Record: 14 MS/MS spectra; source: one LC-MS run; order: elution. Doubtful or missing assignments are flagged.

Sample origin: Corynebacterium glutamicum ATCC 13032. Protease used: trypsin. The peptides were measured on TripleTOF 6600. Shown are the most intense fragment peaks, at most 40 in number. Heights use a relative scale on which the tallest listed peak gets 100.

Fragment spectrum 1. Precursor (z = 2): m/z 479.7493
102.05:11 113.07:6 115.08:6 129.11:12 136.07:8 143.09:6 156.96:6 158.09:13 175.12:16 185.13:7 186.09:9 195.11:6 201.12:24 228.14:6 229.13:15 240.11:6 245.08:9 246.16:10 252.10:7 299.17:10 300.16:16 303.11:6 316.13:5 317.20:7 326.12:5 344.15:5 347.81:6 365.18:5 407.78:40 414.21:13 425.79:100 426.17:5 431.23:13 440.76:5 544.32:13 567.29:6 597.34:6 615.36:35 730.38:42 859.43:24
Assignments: y1 +R at 175.12, y2 +A at 246.16, y3 +A at 317.20, y4 +N at 431.23, y5 +I at 544.32, y6 +A at 615.36, y7 +D at 730.38, y8 +E at 859.43, b3 +VED at 344.15, y1-17 at 158.09, y2-17 at 229.13, y3-17 at 300.16, y4-17 at 414.21, a2 at 201.12, int ED at 245.08, int AIN at 299.17, imm E at 102.05
Top candidate: VEDAINAAR (prob. 0.99)

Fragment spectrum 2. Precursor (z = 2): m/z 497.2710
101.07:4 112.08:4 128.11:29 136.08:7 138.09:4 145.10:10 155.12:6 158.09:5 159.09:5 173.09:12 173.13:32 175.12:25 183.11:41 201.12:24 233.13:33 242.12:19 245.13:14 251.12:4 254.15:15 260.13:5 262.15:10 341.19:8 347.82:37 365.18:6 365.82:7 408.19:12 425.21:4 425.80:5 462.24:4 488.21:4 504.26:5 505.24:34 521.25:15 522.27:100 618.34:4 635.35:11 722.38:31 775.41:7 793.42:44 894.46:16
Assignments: y1 +R at 175.12, y2 +S at 262.15, y3 +Y at 425.21, y4 +P at 522.27, y5 +I at 635.35, y6 +S at 722.38, y7 +A at 793.42, y8 +T at 894.46, b2 +VT at 201.12, y1-17 at 158.09, y2-17 at 245.13, y3-17 at 408.19, y4-18 at 504.26, y4-17 at 505.24, y7-18 at 775.41, b2-18 at 183.11, b3-18 at 254.15, b4-18 at 341.19, a2 at 173.13, int TA at 173.09, imm Y at 136.08
Top candidate: VTASIPYSR (prob. 0.99)

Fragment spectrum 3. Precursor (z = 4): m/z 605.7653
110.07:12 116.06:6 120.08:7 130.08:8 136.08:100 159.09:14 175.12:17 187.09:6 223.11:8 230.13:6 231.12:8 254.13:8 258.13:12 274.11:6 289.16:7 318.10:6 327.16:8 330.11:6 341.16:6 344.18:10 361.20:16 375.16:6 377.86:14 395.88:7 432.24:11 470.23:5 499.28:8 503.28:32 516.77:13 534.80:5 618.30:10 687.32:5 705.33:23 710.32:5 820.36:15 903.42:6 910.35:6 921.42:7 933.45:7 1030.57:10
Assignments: y1 +R at 175.12, y2 +W at 361.20, y3 +A at 432.24, y4 +A at 503.28, y5 +D at 618.30, y6 +S at 705.33, y7 +D at 820.36, y8 +T at 921.42, y2-17 at 344.18, y6-18 at 687.32, b2-18 at 258.13, b6-17 at 710.32, imm H at 110.07, imm Y at 136.08, imm W at 159.09
Top candidate: QFHGKEMSYNNYTDSDAAWR (prob. 0.90)

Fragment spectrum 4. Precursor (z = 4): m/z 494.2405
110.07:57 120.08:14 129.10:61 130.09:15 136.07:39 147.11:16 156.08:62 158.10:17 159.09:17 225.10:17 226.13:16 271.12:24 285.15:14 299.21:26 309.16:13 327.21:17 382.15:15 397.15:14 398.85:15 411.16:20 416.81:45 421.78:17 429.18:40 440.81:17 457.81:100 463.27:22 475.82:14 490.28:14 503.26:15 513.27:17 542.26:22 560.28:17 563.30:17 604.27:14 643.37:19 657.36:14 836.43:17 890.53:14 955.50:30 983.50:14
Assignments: y1 +H at 156.08, y4 +TGD at 429.18, y5 +I at 542.26, b3 +RGL at 327.21, b4 +Y at 490.28, b8 at 836.43, b9 +F at 983.50, y4-18 at 411.16, a9 at 955.50, imm H at 110.07, imm F at 120.08, imm Y at 136.07
Top candidate: RGLYTSASFHSPGAITGDH (prob. 0.90)

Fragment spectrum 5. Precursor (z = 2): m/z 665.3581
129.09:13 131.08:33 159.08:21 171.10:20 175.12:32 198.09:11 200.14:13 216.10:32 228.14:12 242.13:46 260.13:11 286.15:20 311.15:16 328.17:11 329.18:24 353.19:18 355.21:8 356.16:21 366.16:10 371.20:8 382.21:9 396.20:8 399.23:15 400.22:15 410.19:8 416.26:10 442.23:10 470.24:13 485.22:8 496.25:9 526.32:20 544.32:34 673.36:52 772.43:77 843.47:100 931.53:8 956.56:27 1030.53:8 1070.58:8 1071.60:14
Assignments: y3 +LQR at 416.26, y4 +Q at 544.32, y5 +E at 673.36, y6 +V at 772.43, y7 +A at 843.47, y8 +L at 956.56, y9 +N at 1070.58, b2 +SA at 159.08, b3 +T at 260.13, y2-17 at 286.15, y3-17 at 399.23, a2 at 131.08
Top candidate: SATNLAVEQLQR (prob. 0.99)

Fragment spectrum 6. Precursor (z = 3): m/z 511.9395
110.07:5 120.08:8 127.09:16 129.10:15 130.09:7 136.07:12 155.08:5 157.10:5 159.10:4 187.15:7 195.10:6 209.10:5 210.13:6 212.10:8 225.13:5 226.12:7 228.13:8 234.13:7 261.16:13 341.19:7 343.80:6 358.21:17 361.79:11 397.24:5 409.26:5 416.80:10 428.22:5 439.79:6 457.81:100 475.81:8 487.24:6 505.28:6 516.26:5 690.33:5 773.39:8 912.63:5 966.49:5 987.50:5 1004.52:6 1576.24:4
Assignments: y2 +NK at 261.16, y3 +P at 358.21, y4 +F at 505.28, y8 at 966.49, b2 +GP at 155.08, y1-18 at 129.10, y3-17 at 341.19, a2 at 127.09, a3 at 228.13, imm F at 120.08, imm Y at 136.07
Top candidate: GPTPSKAYLNFPNK (prob. 0.90)

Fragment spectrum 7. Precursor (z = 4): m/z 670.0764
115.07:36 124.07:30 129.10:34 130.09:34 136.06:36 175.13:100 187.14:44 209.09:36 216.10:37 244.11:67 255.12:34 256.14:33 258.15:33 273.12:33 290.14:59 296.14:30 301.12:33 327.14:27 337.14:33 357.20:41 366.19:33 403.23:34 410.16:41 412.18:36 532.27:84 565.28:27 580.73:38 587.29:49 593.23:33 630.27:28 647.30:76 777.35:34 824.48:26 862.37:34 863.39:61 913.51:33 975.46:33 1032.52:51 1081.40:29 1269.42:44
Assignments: y2 +DR at 290.14, y3 +I at 403.23, y4 +E at 532.27, y5 +D at 647.30, y7 +SQ at 862.37, y8 +L at 975.46, y9 +G at 1032.52, y2-17 at 273.12, y5-17 at 630.27, int GTG at 216.10, int SGL at 258.15
Top candidate: DKGTGKENTITIQDGSGLSQDEIDR (prob. 0.90)

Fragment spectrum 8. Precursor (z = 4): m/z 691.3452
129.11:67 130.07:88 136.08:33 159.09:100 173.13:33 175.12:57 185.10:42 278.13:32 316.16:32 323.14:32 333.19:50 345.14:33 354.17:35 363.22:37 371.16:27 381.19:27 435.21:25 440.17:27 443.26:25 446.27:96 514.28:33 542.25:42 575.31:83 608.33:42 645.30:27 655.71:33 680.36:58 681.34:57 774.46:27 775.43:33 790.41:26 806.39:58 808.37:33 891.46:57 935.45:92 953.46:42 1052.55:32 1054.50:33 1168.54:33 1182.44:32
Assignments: y1 +R at 175.12, y3 +SA at 333.19, y4 +I at 446.27, y5 +E at 575.31, y7 +SQ at 790.41, y8 +T at 891.46, y9 +Y at 1054.50, y10 +N at 1168.54, b8 at 953.46, b9 +V at 1052.55, y3-17 at 316.16, b8-18 at 935.45, int SQE at 345.14, imm W at 159.09
Top candidate: RHIGTDWSVAIDDKNYTSQEISAR (prob. 0.90)

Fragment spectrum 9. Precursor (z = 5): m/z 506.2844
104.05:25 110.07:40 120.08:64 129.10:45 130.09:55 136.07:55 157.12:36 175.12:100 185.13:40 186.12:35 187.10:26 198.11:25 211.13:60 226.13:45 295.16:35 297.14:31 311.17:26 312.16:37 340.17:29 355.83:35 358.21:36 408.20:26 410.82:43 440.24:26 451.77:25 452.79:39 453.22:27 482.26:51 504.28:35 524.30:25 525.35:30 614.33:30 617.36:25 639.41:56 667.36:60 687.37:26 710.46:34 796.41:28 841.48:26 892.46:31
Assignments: y6 at 667.36, y8 +PQ at 892.46, b5 at 525.35, y2-17 at 295.16, imm M at 104.05, imm H at 110.07
Top candidate: ARVVVNVMPKAEILDPQGQAVHR (prob. 0.60)

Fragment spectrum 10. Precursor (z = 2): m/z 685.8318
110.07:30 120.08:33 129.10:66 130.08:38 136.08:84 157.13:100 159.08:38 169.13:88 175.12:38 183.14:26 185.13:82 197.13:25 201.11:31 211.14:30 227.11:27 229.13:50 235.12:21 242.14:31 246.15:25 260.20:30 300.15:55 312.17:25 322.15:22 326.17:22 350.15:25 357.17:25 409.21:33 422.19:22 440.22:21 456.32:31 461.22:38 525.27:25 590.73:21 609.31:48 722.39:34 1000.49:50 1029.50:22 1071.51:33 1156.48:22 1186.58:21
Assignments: y1 +R at 175.12, y2 +A at 246.15, y3 +Y at 409.21, y5 +AE at 609.31, y6 +L at 722.39, y9 +AYD at 1071.51, b2 +AL at 185.13, b3 +D at 300.15, y2-17 at 229.13, a2 at 157.13, imm Y at 136.08
Top candidate: ALDAYDLAEYAR (prob. 0.99)

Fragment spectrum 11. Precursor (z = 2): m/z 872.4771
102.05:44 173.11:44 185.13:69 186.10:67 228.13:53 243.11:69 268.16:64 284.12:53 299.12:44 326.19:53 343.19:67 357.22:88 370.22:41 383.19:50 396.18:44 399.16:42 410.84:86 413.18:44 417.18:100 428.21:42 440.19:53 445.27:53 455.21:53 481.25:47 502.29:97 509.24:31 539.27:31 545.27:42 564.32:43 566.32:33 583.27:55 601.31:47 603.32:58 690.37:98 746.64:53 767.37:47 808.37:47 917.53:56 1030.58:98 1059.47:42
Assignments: y4 at 445.27, y5 +G at 502.29, y7 +ST at 690.37, y11 at 1030.58, b2 +LA at 185.13, y3-17 at 357.22, b6-18 at 583.27, imm E at 102.05
Top candidate: LATEEGILGGISTGANIK (prob. 0.90)

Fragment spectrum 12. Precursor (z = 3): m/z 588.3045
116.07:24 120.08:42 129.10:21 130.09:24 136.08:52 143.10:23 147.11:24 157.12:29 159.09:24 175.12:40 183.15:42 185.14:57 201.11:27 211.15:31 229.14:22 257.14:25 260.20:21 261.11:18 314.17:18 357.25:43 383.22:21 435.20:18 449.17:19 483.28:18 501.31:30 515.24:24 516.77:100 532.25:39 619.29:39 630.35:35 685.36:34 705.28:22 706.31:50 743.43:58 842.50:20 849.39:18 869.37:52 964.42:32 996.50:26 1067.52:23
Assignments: y1 +R at 175.12, y3 +ME at 435.20, y4 +P at 532.25, y5 +S at 619.29, y6 +S at 706.31, y7 +Y at 869.37, b3 +LAE at 314.17, y4-17 at 515.24, int PITA at 383.22, imm Y at 136.08
Top candidate: LAEVPITAVYSSPMER (prob. 0.90)

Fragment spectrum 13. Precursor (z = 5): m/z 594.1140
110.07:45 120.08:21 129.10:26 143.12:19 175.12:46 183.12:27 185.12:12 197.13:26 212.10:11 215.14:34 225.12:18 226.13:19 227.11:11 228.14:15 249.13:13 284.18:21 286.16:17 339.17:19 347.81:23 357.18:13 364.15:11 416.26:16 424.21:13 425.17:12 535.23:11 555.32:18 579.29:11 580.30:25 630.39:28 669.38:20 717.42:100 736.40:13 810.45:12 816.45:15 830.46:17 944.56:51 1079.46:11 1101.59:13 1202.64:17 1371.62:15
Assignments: y1 +R at 175.12, y6 at 816.45, y9 +GEV at 1101.59, y10 +T at 1202.64, y19^3+ at 736.40, y2-18 at 286.16, y3-18^2+ at 225.12, imm H at 110.07
Top candidate: AVINPQHIEVQILGDHTGEVVHLYER (prob. 0.60)

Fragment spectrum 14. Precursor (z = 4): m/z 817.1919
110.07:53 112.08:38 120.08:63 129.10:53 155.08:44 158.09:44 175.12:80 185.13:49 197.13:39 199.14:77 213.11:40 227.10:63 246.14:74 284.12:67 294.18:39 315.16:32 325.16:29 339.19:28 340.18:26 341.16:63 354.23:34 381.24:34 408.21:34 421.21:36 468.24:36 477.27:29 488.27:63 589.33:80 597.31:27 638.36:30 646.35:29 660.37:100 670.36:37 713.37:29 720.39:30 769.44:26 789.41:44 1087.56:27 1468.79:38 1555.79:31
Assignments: y1 +R at 175.12, y4 +LEA at 488.27, y5 +T at 589.33, y6 +A at 660.37, y7 +E at 789.41, b2 +LA at 185.13, y1-17 at 158.09, imm H at 110.07, imm F at 120.08
Top candidate: LAIITAPNKDGILKHFEEFPELEATLEAR (prob. 0.60)